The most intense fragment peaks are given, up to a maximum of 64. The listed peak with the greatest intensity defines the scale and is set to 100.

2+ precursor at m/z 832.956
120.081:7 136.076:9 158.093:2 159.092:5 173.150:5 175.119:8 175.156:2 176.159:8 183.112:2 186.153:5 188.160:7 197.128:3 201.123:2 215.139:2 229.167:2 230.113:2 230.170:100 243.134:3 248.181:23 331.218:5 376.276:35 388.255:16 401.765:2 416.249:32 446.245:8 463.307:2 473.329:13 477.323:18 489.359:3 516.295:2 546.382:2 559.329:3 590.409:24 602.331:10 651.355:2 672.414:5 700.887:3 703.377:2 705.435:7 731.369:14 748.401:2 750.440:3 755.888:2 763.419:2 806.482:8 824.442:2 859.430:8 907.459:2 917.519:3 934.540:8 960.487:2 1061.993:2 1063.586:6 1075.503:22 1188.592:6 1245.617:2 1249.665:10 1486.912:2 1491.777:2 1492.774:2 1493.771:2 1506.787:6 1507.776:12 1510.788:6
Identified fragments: y1 +K(tmt) 376.276, y2 +T 477.323, y3 +L 590.409, y4 +D 705.435, y5 +T 806.482, y6 +Q 934.540, y7 +E 1063.586, y8 +W 1249.665, b1 +(tmt)-W 416.249, b2 +W 602.331, b3 +E 731.369, b4 +Q 859.430, b6 +TD 1075.503, b7 +L 1188.592, y6-NH3 917.519, a1 388.255, a3 703.377, prec-NH3(2+) 824.442, int(LT-H2O) 197.128, int(LT) 215.139, int(QT) 230.113, Imm-W 159.092, cleaved tag 230.170
Candidate: (tmt)-WWEQTDLTK(tmt), probability 0.99
Molecular formula: C72[13C]8H119N15[15N]2O21
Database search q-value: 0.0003
Protein: Leucine-rich repeat-containing protein 40 (LRRC40, Q9H9A6)
Protein positions: 78-86
Measured neutral mass: 1663.897 Da

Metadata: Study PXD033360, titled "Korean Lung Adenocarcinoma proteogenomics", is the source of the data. The sample was prepared from Homo sapiens. The sample: material: lung tissue; clinical group: never-smoker lung adenocarcinoma without EGFR or ALK alteration; extract: tryptic peptides, high-pH reversed-phase fraction, global proteome; fraction: 5. Enzymatic digestion was performed using trypsin. The spectra come from Q Exactive, and fragmentation was by HCD.